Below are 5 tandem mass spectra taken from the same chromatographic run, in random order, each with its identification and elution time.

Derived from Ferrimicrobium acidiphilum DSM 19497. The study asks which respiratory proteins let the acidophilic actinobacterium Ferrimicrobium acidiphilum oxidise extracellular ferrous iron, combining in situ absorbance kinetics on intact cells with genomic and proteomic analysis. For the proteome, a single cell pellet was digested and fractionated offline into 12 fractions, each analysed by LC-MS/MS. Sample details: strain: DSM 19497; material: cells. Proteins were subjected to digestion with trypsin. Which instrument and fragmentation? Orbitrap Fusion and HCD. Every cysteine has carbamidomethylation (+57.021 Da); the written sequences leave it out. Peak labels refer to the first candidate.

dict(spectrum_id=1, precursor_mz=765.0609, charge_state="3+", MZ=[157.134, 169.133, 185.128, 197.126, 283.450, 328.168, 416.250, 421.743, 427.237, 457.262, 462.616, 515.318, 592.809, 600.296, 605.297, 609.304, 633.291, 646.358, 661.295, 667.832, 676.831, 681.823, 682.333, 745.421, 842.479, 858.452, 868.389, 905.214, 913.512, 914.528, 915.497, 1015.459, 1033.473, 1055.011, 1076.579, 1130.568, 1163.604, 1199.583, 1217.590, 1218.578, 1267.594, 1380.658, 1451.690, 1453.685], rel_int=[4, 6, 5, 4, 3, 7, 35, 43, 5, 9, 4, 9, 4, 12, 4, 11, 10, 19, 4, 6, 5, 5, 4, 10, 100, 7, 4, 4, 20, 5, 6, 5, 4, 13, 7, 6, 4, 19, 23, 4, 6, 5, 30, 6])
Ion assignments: 416.250 y4, 515.318 y5 +V, 646.358 y6 +M, 745.421 y7 +V, 842.479 y8 +P, 421.743 y8++, 913.512 y9 +A, 457.262 y9++, 1076.579 y10 +Y, 1163.604 y11 +S, 185.128 b2 +LA, 858.452 b7, 1130.568 b10 +GSQ, 1217.590 b11 +S, 609.304 b11++, 1380.658 b12 +Y, 1451.690 b13 +A, 1199.583 b11-H2O, 600.296 b11-H2O++, 681.823 b12-H2O++, 157.134 a2, 169.133 internal PV-CO, 197.126 internal PV, 328.168 internal PVM, 427.237 internal PVMV
Best candidate: LAFFEHLGSQSYAPVMVPATK
ID confidence: 0.99
Elution time: 38.5 minutes

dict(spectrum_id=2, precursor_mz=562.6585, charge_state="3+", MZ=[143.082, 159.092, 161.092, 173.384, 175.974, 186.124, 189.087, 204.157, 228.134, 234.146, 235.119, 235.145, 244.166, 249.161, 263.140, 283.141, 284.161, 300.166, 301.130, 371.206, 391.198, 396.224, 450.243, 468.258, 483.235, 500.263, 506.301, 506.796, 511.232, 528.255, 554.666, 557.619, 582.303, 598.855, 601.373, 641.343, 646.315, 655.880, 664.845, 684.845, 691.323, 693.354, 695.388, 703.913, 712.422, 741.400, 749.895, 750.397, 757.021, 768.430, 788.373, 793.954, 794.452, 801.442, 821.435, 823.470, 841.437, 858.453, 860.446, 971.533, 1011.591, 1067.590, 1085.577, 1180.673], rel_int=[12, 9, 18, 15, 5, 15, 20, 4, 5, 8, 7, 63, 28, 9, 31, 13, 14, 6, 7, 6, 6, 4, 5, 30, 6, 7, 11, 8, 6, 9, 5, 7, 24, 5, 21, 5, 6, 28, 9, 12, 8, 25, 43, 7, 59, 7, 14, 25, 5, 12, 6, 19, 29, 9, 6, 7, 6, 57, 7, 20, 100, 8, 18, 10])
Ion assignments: 244.166 y2 +PK, 601.373 y5 +PFL, 1011.591 y9, 506.301 y9++, 598.855 y11++ +GK, 655.880 y12++ +N, 712.422 y13++ +I, 793.954 y14++ +Y, 263.140 b2 +VY, 703.913 y13-NH3++, 1067.590 b10-H2O, 235.145 a2, 300.166 internal NGK, 391.198 internal YIN, 794.452 y14++ isotope
Best candidate: VYINGKPIAEPFLPK
ID confidence: 0.99
Elution time: 37.1 minutes

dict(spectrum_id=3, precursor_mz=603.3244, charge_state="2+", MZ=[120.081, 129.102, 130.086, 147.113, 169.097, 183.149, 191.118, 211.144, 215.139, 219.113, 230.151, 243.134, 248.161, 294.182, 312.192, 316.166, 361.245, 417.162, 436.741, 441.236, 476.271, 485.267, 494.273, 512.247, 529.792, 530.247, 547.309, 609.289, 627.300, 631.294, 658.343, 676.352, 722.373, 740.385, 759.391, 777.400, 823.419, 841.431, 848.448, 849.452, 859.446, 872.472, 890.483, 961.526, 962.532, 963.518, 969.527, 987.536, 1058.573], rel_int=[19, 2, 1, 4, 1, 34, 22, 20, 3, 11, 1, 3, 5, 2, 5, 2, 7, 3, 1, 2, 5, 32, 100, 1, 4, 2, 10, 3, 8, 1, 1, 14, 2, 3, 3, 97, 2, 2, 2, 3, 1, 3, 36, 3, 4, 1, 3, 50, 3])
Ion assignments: 147.113 y1 +K, 248.161 y2 +T, 361.245 y3 +L, 476.271 y4 +D, 547.309 y5 +A, 676.352 y6 +E, 777.400 y7 +T, 890.483 y8 +L, 987.536 y9 +P, 494.273 y9++, 1058.573 y10 +A, 529.792 y10++, 219.113 b2 +FA, 316.166 b3 +P, 129.102 y1-H2O, 130.086 y1-NH3, 230.151 y2-H2O, 658.343 y6-H2O, 759.391 y7-H2O, 872.472 y8-H2O, 436.741 y8-H2O++, 969.527 y9-H2O, 485.267 y9-H2O++, 191.118 a2, 169.097 internal AP, 183.149 internal PL-CO, 211.144 internal PL, 215.139 internal LT, 294.182 internal PLT-H2O, 312.192 internal PLT, 417.162 internal TEAD, 441.236 internal PLTE, 627.300 internal PLTEAD, 120.081 Imm-F
Best candidate: FAPLTEADLTK
ID confidence: 0.99
Elution time: 30.9 minutes

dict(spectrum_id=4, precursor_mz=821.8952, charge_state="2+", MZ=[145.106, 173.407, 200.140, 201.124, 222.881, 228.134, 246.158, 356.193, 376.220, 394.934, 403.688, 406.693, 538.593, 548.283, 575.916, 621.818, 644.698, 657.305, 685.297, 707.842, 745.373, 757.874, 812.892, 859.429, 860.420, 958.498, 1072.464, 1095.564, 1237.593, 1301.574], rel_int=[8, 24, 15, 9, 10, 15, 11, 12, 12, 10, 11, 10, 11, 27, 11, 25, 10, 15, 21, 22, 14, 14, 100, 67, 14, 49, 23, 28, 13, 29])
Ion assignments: 246.158 y2 +AR, 859.429 y8, 958.498 y9 +V, 1095.564 y10 +H, 548.283 y10++, 621.818 y11++ +F, 707.842 y13++ +GD, 685.297 b6, 201.124 a2, 657.305 a6, 812.892 p-H2O++, 356.193 internal NGAL
Best candidate: EVGDFHVNGALEEAR
ID confidence: 0.99
Elution time: 28.9 minutes

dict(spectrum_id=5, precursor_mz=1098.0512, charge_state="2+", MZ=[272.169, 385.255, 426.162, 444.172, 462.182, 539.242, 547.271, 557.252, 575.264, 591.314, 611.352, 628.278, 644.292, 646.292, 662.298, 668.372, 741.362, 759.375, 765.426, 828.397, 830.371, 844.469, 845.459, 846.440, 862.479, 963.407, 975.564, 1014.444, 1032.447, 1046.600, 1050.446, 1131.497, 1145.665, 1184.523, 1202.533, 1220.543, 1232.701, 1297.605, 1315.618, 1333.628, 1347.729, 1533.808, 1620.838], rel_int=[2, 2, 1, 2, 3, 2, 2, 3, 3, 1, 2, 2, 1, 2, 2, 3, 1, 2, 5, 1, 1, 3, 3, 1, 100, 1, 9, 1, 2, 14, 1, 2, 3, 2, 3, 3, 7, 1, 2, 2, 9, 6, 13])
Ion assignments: 272.169 y2 +PR, 385.255 y3 +L, 611.352 y5 +PE, 668.372 y6 +G, 765.426 y7 +P, 862.479 y8 +P, 975.564 y9 +L, 1046.600 y10 +A, 1145.665 y11 +V, 1232.701 y12 +S, 1347.729 y13 +D, 1533.808 y14 +W, 1620.838 y15 +S, 462.182 b5, 575.264 b6 +I, 662.298 b7 +S, 963.407 b9 +WD, 1050.446 b10 +S, 1220.543 b12 +VA, 1333.628 b13 +L, 844.469 y8-H2O, 845.459 y8-NH3, 444.172 b5-H2O, 557.252 b6-H2O, 644.292 b7-H2O, 830.371 b8-H2O, 1131.497 b11-H2O, 1202.533 b12-H2O, 1315.618 b13-H2O, 547.271 a6, 591.314 internal PPGPEL
Best candidate: STDTGISWDSVALPPGPELPR
ID confidence: 0.99
Elution time: 39.8 minutes